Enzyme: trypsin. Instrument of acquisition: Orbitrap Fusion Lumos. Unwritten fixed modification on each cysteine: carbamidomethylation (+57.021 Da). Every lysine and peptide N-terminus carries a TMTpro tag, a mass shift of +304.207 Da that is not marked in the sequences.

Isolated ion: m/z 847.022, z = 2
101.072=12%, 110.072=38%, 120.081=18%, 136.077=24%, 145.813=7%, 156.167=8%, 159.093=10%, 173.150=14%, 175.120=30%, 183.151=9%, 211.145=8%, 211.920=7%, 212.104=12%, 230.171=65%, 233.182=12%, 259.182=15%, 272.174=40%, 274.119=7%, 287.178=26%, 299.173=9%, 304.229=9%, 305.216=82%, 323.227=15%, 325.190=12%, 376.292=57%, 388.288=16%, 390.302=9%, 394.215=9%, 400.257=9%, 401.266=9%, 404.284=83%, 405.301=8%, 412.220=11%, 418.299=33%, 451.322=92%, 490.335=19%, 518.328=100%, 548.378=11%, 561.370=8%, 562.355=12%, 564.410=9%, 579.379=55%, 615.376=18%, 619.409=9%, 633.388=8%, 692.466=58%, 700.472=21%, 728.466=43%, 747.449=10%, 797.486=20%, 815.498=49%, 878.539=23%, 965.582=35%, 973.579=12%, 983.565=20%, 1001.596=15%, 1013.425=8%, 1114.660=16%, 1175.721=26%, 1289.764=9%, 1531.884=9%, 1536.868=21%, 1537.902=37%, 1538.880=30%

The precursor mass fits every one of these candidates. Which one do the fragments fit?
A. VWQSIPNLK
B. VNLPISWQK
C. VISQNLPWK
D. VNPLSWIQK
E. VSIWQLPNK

VNPLSWIQK, option D.

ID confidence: secure
Identified fragments:
| m/z | ion |
|---|---|
| 101.07 | imm. Q |
| 159.09 | imm. W |
| 183.15 | internal PL-CO |
| 211.15 | internal PL |
| 212.10 | internal NP |
| 274.12 | internal SW |
| 305.22 | whole tag |
| 325.19 | internal NPL |
| 376.29 | a1 |
| 404.28 | b1 |
| 412.22 | internal NPLS |
| 451.32 | y1 |
| 490.34 | a2 |
| 518.33 | b2 |
| 561.37 | y2-H2O |
| 562.36 | y2-NH3 |
| 579.38 | y2 |
| 615.38 | b3 |
| 692.47 | y3 |
| 700.47 | a4 |
| 728.47 | b4 |
| 797.49 | b5-H2O |
| 815.50 | b5 |
| 878.54 | y4 |
| 965.58 | y5 |
| 983.57 | b6-H2O |
| 1114.66 | b7 |
| 1175.72 | y7 |
| 1289.76 | y8 |